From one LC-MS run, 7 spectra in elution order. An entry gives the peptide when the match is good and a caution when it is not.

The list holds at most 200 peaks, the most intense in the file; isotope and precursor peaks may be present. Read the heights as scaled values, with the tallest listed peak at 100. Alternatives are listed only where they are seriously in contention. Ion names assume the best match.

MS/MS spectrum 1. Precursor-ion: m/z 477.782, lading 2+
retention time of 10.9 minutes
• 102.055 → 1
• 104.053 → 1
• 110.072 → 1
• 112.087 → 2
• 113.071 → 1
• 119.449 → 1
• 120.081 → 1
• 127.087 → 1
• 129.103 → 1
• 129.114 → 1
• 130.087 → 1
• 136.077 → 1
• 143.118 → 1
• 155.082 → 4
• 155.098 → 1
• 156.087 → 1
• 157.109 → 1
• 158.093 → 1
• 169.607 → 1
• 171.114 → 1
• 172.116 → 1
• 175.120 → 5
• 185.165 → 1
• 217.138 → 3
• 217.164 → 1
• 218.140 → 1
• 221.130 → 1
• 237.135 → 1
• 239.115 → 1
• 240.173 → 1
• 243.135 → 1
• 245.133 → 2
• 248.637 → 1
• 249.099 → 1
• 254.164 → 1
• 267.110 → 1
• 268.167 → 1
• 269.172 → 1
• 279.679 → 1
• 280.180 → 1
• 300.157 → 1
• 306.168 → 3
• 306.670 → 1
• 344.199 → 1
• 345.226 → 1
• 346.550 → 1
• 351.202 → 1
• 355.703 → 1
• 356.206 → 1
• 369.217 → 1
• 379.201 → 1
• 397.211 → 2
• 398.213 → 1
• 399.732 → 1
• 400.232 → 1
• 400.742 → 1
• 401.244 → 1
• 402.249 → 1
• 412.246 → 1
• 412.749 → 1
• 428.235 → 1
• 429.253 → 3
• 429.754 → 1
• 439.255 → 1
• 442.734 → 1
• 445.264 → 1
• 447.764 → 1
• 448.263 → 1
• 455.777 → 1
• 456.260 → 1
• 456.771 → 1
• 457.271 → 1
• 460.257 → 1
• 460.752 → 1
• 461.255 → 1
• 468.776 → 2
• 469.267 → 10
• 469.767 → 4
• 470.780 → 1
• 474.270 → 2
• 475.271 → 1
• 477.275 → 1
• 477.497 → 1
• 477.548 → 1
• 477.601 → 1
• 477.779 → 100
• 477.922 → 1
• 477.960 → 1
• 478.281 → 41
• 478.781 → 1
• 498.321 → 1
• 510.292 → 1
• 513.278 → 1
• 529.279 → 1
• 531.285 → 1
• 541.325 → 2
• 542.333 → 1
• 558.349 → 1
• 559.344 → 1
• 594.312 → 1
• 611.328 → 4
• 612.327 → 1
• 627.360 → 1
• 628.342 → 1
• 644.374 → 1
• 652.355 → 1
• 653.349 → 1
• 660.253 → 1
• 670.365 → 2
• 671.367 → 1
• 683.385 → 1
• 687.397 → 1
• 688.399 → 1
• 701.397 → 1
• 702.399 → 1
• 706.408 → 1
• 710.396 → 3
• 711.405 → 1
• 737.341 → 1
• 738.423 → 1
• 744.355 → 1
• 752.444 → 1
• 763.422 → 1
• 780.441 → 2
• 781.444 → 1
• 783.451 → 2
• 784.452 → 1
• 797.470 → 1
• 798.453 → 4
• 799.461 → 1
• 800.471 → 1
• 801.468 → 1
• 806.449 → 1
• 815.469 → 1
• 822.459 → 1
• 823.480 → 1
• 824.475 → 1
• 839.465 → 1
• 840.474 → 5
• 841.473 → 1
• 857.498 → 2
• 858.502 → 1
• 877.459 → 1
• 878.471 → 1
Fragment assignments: 102.055 -> immonium E, 112.087 -> immonium R-NH3, 127.087 -> a2, 129.114 -> immonium R, 143.118 -> int. GL-CO, 155.082 -> b2, 156.087 -> b2 isotope, 157.109 -> y1-H2O, 158.093 -> y1-NH3, 171.114 -> int. GL, 175.120 -> y1, 240.173 -> a3, 243.135 -> int. LE, 268.167 -> b3, 269.172 -> b3 isotope, 279.679 -> y4++, 280.180 -> y4++ isotope, 300.157 -> int. GLE, 344.199 -> y5++, 369.217 -> a4, 379.201 -> b4-H2O, 397.211 -> b4, 398.213 -> b4 isotope, 400.742 -> y6++, 401.244 -> y6++ isotope, 428.235 -> y3-NH3, 429.253 -> y7++, 429.754 -> y7++ isotope, 445.264 -> y3, 468.776 -> p-H2O++, 469.267 -> p-NH3++, 469.767 -> p-NH3++ isotope, 477.779 -> p++, 478.281 -> p++ isotope, 478.781 -> p++ 2nd isotope, 510.292 -> b5, 513.278 -> int. ELNR, 541.325 -> y4-NH3, 558.349 -> y4, 670.365 -> y5-NH3, 671.367 -> y5-NH3 isotope, 687.397 -> y5, 688.399 -> y5 isotope, 752.444 -> a7, 763.422 -> b7-NH3, 780.441 -> b7, 781.444 -> b7 isotope, 783.451 -> y6-NH3, 784.452 -> y6-NH3 isotope, 840.474 -> y7-NH3, 841.473 -> y7-NH3 isotope, 857.498 -> y7, 858.502 -> y7 isotope
Shortlist: {"PGLELNRR": "secure"}
Molecular formula: C40H71N15O12
Intensity explained: 78%
Bond coverage: 6 of 7
Stretches of unproven order: N6-R7

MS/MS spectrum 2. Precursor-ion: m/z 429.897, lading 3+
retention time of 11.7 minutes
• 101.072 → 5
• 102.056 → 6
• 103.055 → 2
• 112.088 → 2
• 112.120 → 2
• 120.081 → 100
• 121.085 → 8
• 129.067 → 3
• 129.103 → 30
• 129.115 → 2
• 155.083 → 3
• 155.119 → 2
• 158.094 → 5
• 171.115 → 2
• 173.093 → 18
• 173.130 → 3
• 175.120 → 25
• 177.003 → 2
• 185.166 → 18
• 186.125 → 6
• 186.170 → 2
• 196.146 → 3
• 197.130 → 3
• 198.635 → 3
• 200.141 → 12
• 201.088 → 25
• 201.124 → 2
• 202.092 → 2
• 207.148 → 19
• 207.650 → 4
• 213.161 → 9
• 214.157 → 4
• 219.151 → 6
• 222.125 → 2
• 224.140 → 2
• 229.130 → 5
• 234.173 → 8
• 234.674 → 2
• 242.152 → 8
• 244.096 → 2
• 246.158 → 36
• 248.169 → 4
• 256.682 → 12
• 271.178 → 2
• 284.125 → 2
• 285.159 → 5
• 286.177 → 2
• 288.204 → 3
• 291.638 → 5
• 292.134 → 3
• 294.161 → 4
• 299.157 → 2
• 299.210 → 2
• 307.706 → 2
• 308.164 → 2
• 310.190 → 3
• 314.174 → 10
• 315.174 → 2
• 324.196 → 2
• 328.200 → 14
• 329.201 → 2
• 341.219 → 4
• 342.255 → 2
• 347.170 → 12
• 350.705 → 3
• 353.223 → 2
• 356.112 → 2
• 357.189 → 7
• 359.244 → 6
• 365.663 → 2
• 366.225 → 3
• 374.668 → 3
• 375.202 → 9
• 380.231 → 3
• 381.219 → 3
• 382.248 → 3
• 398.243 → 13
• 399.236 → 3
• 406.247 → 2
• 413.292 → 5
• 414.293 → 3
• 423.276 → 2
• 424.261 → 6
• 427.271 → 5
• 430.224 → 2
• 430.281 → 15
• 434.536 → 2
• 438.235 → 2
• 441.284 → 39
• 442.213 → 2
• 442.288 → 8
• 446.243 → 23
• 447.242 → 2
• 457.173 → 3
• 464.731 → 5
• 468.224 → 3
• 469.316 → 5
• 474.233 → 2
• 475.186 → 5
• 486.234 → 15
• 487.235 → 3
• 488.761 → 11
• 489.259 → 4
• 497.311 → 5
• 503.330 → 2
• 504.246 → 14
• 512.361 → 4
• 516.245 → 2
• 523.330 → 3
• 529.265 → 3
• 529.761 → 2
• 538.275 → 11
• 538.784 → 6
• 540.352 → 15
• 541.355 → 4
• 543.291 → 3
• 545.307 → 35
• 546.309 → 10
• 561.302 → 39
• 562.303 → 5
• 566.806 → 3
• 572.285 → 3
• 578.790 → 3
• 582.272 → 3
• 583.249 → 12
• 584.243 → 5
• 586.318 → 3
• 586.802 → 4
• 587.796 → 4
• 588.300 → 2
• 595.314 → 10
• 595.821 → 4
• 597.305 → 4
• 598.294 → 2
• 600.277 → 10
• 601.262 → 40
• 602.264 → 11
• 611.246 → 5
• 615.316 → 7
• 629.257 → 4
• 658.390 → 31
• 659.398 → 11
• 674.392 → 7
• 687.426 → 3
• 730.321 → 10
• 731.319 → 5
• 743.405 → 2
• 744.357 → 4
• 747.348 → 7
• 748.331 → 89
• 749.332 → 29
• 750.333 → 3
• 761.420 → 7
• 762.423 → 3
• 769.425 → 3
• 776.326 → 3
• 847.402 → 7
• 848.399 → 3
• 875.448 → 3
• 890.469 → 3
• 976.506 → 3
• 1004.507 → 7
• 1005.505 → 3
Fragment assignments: 101.072 -> immonium Q, 102.056 -> immonium E, 112.088 -> immonium R-NH3, 120.081 -> immonium F, 121.085 -> immonium F isotope, 129.115 -> immonium R, 158.094 -> y1-NH3, 173.093 -> int. EA-CO, 175.120 -> y1, 185.166 -> int. IV-CO, 186.170 -> int. IV-CO isotope, 200.141 -> b2, 201.088 -> int. EA, 202.092 -> int. EA isotope, 213.161 -> int. IV, 214.157 -> int. QI-CO, 229.130 -> y2-NH3, 242.152 -> int. QI, 246.158 -> y2, 310.190 -> b3-H2O, 328.200 -> b3, 329.201 -> b3 isotope, 341.219 -> int. QIV, 356.112 -> int. N[-17.0265]EE, 357.189 -> y3-H2O, 365.663 -> y6-H2O++, 374.668 -> y6++, 375.202 -> y3, 413.292 -> a4, 414.293 -> a4 isotope, 423.276 -> b4-H2O, 424.261 -> b4-NH3, 441.284 -> b4, 442.288 -> b4 isotope, 469.316 -> int. KQIV, 486.234 -> y4-H2O, 487.235 -> y4-H2O isotope, 504.246 -> y4, 512.361 -> a5, 523.330 -> b5-NH3, 540.352 -> b5, 541.355 -> b5 isotope, 583.249 -> y5-H2O, 601.262 -> y5, 602.264 -> y5 isotope, 687.426 -> b6, 730.321 -> y6-H2O, 731.319 -> y6-H2O isotope, 748.331 -> y6, 749.332 -> y6 isotope, 750.333 -> y6 2nd isotope, 847.402 -> y7, 848.399 -> y7 isotope
Shortlist: {"AKQIVFN[-17.0265]EEAR": "probable"}
Molecular formula: C57H90N16O18
Intensity explained: 53%
Bond coverage: 9 of 10
Stretches of unproven order: A1-K2

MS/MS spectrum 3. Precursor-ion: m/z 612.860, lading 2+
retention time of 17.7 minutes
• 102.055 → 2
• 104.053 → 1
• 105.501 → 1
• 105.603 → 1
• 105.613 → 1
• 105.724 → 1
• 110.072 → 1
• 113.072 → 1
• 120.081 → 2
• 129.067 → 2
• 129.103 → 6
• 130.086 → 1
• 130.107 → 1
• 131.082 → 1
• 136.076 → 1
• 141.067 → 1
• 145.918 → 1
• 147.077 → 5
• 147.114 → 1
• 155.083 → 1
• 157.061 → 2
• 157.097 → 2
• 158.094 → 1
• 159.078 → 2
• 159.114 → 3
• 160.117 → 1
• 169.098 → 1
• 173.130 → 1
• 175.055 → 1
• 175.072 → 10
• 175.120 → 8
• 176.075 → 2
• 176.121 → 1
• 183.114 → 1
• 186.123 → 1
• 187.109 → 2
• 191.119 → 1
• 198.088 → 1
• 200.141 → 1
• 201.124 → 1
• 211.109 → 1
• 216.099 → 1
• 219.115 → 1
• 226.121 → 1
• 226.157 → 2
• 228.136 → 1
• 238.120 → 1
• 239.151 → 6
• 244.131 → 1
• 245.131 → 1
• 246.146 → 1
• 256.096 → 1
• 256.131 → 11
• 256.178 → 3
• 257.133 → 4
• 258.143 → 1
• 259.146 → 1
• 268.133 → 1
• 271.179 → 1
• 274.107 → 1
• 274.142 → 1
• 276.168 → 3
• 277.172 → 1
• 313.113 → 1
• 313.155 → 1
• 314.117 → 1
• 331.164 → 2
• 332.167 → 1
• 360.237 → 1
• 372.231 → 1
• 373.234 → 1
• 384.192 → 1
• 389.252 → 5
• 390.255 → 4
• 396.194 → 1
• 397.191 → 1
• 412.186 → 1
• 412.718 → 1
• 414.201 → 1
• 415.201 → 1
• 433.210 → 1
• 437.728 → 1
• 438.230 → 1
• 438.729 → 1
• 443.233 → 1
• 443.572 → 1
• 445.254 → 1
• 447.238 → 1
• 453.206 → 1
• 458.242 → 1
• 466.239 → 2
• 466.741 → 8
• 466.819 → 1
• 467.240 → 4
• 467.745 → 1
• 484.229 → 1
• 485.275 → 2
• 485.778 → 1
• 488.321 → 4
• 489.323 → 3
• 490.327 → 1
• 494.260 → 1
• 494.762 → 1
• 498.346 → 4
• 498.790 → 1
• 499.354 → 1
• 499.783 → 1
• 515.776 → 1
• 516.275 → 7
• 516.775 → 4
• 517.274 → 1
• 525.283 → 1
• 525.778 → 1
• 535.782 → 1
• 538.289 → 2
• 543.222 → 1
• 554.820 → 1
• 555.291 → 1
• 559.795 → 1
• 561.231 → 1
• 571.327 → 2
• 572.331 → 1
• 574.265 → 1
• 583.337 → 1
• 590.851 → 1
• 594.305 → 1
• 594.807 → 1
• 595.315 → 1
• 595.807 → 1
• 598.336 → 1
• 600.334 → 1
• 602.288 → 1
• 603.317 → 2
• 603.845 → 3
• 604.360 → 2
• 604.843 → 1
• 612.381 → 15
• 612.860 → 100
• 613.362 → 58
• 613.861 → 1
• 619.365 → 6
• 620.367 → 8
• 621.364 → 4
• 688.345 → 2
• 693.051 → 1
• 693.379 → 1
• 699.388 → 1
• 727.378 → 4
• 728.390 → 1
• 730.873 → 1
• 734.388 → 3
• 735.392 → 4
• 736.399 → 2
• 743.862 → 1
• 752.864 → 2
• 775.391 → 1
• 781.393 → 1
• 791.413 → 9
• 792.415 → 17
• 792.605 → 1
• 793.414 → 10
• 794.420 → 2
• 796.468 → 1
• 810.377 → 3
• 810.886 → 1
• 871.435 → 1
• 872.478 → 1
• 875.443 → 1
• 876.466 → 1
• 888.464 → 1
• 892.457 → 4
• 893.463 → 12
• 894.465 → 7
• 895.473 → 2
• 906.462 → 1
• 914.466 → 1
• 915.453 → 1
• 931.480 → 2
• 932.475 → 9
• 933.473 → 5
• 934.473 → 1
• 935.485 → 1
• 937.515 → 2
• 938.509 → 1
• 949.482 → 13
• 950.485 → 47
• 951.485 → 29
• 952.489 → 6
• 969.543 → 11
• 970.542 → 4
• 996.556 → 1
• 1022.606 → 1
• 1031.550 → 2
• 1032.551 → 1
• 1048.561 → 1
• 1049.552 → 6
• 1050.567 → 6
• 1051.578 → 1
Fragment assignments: 102.055 -> immonium E, 158.094 -> y1-NH3, 175.120 -> y1, 176.121 -> y1 isotope, 239.151 -> b2-NH3, 256.178 -> b2, 271.179 -> y2-NH3, 412.718 -> b8++, 485.275 -> y9++, 485.778 -> y9++ isotope, 498.346 -> y4, 499.354 -> y4 isotope, 598.336 -> b6, 612.860 -> p++, 613.362 -> p++ isotope, 613.861 -> p++ 2nd isotope, 727.378 -> b7, 937.515 -> b9, 969.543 -> y9, 970.542 -> y9 isotope
Shortlist: {"VRPSGTEPLIR": "favoured"}

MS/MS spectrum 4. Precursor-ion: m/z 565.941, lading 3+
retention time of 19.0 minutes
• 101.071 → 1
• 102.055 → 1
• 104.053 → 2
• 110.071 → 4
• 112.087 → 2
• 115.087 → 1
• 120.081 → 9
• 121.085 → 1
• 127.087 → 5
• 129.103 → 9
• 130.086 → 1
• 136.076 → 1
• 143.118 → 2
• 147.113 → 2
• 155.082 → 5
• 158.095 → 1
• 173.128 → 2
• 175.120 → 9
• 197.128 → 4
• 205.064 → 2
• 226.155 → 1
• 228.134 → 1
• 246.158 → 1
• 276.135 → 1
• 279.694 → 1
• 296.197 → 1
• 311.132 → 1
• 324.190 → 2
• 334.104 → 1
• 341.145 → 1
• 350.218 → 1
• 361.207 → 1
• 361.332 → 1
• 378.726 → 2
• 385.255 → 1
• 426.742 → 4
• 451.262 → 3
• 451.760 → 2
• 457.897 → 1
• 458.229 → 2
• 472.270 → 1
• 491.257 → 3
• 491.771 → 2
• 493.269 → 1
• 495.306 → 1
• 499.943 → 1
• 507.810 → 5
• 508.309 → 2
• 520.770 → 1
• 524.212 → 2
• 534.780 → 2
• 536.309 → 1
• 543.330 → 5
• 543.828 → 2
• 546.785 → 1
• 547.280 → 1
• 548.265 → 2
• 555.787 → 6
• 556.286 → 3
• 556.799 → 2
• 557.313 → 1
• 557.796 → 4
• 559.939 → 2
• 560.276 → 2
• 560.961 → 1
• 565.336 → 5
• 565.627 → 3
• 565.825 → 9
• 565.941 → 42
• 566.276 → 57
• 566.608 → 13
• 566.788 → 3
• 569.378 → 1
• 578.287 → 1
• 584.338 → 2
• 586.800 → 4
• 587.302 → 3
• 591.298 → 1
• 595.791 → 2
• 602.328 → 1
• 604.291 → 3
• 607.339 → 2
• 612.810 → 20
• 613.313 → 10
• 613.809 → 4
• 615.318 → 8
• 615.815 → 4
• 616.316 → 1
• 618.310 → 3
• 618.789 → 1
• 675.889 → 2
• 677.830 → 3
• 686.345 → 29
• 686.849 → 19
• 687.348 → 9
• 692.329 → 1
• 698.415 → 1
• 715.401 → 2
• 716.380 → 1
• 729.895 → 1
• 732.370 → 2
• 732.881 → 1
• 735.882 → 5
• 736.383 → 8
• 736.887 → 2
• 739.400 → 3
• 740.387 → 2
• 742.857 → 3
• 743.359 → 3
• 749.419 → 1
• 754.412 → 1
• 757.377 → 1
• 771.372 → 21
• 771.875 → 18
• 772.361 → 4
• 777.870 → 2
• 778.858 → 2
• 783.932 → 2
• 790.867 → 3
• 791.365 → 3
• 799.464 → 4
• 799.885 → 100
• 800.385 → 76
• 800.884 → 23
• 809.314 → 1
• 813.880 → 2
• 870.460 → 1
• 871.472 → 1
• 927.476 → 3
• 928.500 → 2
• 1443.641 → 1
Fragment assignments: 104.053 -> immonium M, 112.087 -> immonium R-NH3, 127.087 -> a2, 155.082 -> b2, 158.095 -> y1-NH3, 175.120 -> y1, 350.218 -> y6++, 378.726 -> y7++, 472.270 -> y4-NH3, 524.212 -> b7, 559.939 -> p-H2O+++, 560.276 -> p-H2O+++ isotope, 565.941 -> p+++, 566.276 -> p+++ isotope, 566.608 -> p+++ 2nd isotope, 615.318 -> y12++, 615.815 -> y12++ isotope, 616.316 -> y12++ 2nd isotope, 742.857 -> y15++, 743.359 -> y15++ isotope, 771.372 -> y16++, 771.875 -> y16++ isotope, 791.365 -> y17-NH3++, 799.885 -> y17++, 800.385 -> y17++ isotope, 800.884 -> y17++ 2nd isotope, 870.460 -> y8-NH3
Shortlist: {"PGGDGT[-18.0106]GPMGMGPLTGRR": "uncertain", "PGGD[-18.0106]GTGPMGMGPLTGRR": "outside chance"}
Too few site-determining ions to place the modification firmly.

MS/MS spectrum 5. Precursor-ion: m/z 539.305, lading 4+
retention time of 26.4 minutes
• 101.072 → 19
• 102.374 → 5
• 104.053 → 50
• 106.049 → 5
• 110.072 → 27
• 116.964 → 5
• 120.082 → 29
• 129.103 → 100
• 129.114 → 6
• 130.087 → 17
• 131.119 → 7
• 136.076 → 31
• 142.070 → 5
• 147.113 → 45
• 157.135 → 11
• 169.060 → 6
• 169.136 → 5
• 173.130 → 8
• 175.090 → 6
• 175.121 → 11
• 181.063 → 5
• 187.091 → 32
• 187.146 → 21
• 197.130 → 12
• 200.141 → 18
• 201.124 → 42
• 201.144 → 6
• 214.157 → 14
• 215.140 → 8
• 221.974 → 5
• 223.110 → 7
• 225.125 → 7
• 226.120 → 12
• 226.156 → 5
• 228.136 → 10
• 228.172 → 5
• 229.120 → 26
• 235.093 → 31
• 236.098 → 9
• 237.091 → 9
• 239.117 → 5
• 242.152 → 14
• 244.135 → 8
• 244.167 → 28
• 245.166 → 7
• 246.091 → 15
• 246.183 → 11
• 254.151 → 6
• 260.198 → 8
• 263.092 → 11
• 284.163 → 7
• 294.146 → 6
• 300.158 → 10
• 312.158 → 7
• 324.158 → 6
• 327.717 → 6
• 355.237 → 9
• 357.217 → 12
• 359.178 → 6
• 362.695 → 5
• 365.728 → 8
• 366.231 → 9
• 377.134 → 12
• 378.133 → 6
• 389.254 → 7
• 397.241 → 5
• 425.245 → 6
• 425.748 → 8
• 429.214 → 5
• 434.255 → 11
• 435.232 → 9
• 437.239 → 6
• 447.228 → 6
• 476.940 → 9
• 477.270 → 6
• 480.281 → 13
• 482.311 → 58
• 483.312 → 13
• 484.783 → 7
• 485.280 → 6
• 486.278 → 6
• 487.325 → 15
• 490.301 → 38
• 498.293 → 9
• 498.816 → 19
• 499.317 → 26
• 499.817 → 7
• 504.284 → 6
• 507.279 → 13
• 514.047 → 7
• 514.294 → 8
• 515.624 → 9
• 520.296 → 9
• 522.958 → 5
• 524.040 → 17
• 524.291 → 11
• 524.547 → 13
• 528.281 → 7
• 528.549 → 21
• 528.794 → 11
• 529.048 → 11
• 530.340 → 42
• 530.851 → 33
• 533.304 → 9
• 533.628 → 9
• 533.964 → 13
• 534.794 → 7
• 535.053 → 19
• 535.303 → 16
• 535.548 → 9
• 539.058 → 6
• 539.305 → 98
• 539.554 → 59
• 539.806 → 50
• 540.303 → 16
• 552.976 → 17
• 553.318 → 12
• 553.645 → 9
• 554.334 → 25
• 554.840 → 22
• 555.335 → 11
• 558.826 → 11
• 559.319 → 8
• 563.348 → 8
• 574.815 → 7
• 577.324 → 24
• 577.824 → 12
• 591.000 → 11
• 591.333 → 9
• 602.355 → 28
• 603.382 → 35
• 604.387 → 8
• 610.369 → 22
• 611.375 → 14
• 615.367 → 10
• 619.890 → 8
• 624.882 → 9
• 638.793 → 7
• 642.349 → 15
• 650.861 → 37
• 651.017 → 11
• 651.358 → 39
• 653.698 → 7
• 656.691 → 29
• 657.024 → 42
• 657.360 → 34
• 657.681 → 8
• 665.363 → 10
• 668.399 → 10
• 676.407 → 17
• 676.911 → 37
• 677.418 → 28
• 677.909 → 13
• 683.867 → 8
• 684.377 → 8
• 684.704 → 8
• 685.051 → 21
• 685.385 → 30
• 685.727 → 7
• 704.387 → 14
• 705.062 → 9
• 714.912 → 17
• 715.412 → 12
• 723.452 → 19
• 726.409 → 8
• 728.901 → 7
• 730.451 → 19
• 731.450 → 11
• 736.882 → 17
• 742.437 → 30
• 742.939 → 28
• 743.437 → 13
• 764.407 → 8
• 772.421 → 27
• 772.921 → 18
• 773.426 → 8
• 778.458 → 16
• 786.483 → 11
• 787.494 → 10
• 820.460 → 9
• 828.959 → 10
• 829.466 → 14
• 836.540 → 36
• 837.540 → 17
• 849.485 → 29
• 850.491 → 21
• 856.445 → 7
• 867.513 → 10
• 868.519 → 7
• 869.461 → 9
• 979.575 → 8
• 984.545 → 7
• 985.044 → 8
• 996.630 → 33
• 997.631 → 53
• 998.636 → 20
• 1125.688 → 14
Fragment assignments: 101.072 -> immonium Q, 110.072 -> immonium H, 120.082 -> immonium F, 129.103 -> y1-H2O, 130.087 -> y1-NH3, 147.113 -> y1, 169.136 -> a2, 197.130 -> b2, 228.172 -> y2-H2O, 244.167 -> y4++, 246.183 -> y2, 357.217 -> y3-NH3, 365.728 -> y6++, 425.748 -> y7-NH3++, 434.255 -> y7++, 476.940 -> y12+++, 477.270 -> y12+++ isotope, 480.281 -> b5-H2O, 484.783 -> y8++, 485.280 -> y8++ isotope, 487.325 -> y4, 498.293 -> b5, 504.284 -> int. IDKF, 520.296 -> y9++, 535.053 -> p-NH3++++, 535.303 -> p-NH3++++ isotope, 539.305 -> p++++, 539.554 -> p++++ isotope, 539.806 -> p++++ 2nd isotope, 552.976 -> y14+++, 577.324 -> y10++, 577.824 -> y10++ isotope, 602.355 -> y5, 642.349 -> y11-NH3++, 650.861 -> y11++, 651.358 -> y11++ isotope, 714.912 -> y12++, 715.412 -> y12++ isotope, 726.409 -> b7, 730.451 -> y6, 731.450 -> y6 isotope, 772.421 -> y13++, 772.921 -> y13++ isotope, 773.426 -> y13++ 2nd isotope, 820.460 -> y14-NH3++, 828.959 -> y14++, 829.466 -> y14++ isotope, 867.513 -> y7, 868.519 -> y7 isotope, 984.545 -> b9-NH3
Shortlist: {"T[-18.0106]LTSLIDKFNATHKDIQVK": "uncertain", "TLT[-18.0106]SLIDKFNATHKDIQVK": "outside chance", "TLTS[-18.0106]LIDKFNATHKDIQVK": "outside chance"}
Too few site-determining ions to place the modification firmly.

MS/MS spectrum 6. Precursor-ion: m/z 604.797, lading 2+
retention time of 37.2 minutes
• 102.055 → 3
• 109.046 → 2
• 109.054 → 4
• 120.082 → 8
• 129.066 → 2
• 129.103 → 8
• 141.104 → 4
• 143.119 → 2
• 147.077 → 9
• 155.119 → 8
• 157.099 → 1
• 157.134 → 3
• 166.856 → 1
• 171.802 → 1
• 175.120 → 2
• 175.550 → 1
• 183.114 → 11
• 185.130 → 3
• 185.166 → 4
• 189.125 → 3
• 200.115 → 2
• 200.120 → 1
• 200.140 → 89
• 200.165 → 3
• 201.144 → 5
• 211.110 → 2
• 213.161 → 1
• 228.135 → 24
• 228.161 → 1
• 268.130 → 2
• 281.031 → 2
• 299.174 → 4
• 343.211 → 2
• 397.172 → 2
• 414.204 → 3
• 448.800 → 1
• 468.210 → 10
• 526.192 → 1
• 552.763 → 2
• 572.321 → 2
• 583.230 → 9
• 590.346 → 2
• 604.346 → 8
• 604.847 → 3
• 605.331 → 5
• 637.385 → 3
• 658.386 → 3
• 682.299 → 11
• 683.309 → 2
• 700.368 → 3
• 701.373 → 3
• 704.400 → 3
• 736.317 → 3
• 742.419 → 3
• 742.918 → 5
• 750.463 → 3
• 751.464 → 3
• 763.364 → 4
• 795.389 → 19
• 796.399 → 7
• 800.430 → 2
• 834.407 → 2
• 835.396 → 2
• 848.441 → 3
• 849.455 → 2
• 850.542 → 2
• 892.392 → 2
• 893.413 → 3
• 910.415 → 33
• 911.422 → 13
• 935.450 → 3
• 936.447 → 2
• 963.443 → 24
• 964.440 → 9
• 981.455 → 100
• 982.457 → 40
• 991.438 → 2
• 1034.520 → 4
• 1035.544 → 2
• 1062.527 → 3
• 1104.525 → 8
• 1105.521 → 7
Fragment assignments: 129.066 -> y2-H2O, 129.103 -> int. VG-CO, 147.077 -> y2, 157.099 -> int. VG, 157.134 -> int. IA-CO, 185.130 -> int. IA, 185.166 -> int. LV-CO, 200.140 -> a2, 201.144 -> a2 isotope, 211.110 -> b2-NH3, 213.161 -> int. LV, 228.135 -> b2, 299.174 -> b3, 397.172 -> y4, 414.204 -> b4, 468.210 -> y5, 583.230 -> y6, 682.299 -> y7, 795.389 -> y8, 796.399 -> y8 isotope, 910.415 -> y9, 911.422 -> y9 isotope, 935.450 -> a9, 936.447 -> a9 isotope, 963.443 -> b9, 964.440 -> b9 isotope, 981.455 -> y10, 982.457 -> y10 isotope
Shortlist: {"NIADLVDAEVGA + a sodium ion in place of a proton (+21.982 Da) (site open)": "probable"}

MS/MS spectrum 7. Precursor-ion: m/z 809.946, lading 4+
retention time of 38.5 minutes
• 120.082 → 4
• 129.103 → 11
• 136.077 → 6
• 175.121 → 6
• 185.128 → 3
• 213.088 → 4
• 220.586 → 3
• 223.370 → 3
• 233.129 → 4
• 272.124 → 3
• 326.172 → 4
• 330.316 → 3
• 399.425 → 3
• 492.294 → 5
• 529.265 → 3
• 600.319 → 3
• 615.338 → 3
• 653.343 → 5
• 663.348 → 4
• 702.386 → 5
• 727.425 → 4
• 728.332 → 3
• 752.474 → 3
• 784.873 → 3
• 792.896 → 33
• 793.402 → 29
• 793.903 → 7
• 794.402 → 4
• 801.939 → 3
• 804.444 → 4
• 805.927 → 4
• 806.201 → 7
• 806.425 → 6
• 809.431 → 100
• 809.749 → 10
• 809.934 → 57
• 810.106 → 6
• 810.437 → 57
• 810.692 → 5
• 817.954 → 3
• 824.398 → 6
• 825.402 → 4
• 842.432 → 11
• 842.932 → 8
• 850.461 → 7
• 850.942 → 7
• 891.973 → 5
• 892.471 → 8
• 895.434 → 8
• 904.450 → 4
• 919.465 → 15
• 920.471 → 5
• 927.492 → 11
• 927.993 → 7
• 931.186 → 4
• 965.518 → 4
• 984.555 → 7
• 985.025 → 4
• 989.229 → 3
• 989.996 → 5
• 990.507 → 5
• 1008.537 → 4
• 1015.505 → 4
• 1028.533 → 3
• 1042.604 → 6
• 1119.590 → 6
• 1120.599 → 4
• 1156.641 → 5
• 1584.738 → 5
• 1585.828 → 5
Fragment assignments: 120.082 -> immonium F, 136.077 -> immonium Y, 175.121 -> y1, 272.124 -> int. AAE, 492.294 -> y4, 727.425 -> b7, 792.896 -> y13++, 793.402 -> y13++ isotope, 793.903 -> y13++ 2nd isotope, 794.402 -> y13++ 3rd isotope, 842.432 -> y14++, 842.932 -> y14++ isotope, 891.973 -> y15++, 892.471 -> y15++ isotope, 919.465 -> y8, 920.471 -> y8 isotope, 927.492 -> y16++, 927.993 -> y16++ isotope, 984.555 -> b10, 1156.641 -> b12
Shortlist: {"LTKLAAETGVDGILAVVPYYNKPSQDGLFR at M+1": "probable"}
Molecular formula: C148H235N37O44
Intensity explained: 30%
Bond coverage: 10 of 29
Stretches of unproven order: L1-E7, T8-V10, D11-G12, P18-K22, P23-D26, G27-F29

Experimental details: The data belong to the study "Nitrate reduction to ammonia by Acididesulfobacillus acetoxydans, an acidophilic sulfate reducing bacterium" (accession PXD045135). Sample source (organism): Acididesulfobacillus acetoxydans. Conditions of this sample: strain: DSM 29876; material: cells; medium: anoxic basal medium with glycerol and yeast extract; time: mid-exponential phase; treatment: sulfate as electron acceptor (20 mM sulfate). The protease here was trypsin. MS instrument: Orbitrap Exploris 480 | fragmentation: HCD.